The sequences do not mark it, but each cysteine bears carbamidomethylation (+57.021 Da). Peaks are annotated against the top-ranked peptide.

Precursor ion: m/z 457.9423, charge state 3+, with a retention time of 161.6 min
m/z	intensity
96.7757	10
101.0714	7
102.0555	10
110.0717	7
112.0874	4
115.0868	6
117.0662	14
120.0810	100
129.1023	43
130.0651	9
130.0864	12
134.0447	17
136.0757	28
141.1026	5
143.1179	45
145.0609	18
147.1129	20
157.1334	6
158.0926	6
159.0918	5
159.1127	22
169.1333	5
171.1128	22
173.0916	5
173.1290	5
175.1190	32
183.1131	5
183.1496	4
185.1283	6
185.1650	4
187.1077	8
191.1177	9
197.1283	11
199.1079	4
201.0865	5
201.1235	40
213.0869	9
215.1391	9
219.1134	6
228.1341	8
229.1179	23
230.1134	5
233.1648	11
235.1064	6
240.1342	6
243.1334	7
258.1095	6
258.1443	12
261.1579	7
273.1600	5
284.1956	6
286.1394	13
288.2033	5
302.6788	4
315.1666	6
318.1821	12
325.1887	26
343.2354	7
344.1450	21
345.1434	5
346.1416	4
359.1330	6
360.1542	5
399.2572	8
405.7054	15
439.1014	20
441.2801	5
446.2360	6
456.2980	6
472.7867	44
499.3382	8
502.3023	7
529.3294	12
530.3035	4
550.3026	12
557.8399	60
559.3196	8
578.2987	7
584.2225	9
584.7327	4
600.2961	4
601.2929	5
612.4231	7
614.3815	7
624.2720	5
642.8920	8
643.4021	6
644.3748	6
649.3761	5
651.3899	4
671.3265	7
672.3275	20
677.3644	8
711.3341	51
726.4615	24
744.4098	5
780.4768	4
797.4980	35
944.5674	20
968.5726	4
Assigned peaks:
147.1129,y1
343.2354,y3
499.3382,y4
612.4231,y5
726.4615,y6
797.4980,y7
399.2572,y7++
944.5674,y8
472.7867,y8++
529.3294,y9++
557.8399,y10++
614.3815,y11++
642.8920,y12++
145.0609,b2
258.1443,b3
315.1666,b4
129.1023,y1-H2O
130.0864,y1-NH3
780.4768,y7-NH3
240.1342,b3-H2O
117.0662,a2
228.1341,internal GLG
284.1956,internal LGL
318.1821,internal GLF
112.0874,Imm-R-NH3
120.0810,Imm-F
Putative IDs:
  SGLGLFANLRPVK - confident, 99%
Elemental formula: C63H106N18O16 | Precursor mass error: +1.2 ppm | Intensity explained: 40% | Order not fixed by the main ion series: P11-V12

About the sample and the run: Cleaved with trypsin. Note that the data were acquired on Q Exactive with HCD fragmentation.